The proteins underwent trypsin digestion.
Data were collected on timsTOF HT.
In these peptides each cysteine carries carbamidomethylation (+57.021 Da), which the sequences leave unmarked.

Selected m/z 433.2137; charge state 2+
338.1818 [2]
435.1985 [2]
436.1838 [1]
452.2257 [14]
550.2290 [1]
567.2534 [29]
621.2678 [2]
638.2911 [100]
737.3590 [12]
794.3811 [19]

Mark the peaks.
338.1818,y2
435.1985,y3-NH3
452.2257,y3
550.2290,y4-NH3
567.2534,y4
621.2678,y5-NH3
638.2911,y5
737.3590,y6
794.3811,y7

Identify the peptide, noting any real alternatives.
AGVADNYR, 0.99

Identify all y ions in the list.
y2, y3, y4, y5, y6 and y7.

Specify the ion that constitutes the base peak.
m/z 638.2911 is y5: the last 5 residues (ADNYR), charge 1+.